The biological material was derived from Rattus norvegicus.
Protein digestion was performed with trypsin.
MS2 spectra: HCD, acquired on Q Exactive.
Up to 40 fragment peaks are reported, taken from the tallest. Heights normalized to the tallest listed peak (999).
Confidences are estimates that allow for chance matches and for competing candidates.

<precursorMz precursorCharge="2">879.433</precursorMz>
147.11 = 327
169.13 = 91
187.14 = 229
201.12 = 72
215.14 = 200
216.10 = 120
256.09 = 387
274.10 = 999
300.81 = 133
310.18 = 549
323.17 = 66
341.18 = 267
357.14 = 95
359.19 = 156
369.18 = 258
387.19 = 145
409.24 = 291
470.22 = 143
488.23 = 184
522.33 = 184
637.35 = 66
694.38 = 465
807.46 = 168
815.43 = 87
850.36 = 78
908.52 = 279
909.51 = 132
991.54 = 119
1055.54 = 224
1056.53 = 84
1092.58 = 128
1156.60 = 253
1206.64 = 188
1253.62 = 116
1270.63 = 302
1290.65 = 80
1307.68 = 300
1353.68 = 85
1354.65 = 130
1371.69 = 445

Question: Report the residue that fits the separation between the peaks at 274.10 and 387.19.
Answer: The match is leucine or isoleucine (L/I): gap 113.09, residue mass 113.08.

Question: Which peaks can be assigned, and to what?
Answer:
* 274.10 = b3
* 310.18 = y2
* 694.38 = y6
* 1371.69 = y12
* 256.09 = b3-18
* 147.11 = y1
* 1270.63 = y11
* 1307.68 = y12-64
* 409.24 = y3
* 908.52 = y8
* 369.18 = b4-18
* 1156.60 = y10
* 187.14 = int(TI-28)
* 1055.54 = y9
* 215.14 = int(TI)
* 1206.64 = y11-64
* 522.33 = y4
* 488.23 = b5
* 807.46 = y7
* 359.19 = a4
* 387.19 = b4
* 470.22 = b5-18
* 1354.65 = y12-17
* 216.10 = int(TN)
* 991.54 = y9-64
* 1253.62 = y11-17
* 1353.68 = y12-18
* 850.36 = b8
* 637.35 = y5

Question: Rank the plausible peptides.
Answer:
  GDTITNTM[+15.9949]TLGDIVYK, probability 0.99

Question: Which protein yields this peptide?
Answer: Fatty acid-binding protein, liver (Fabp1, P02692), residues 106 to 121.

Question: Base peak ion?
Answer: mz=274.10; ion=b3; description=the first 3 residues (GDT), charge 1+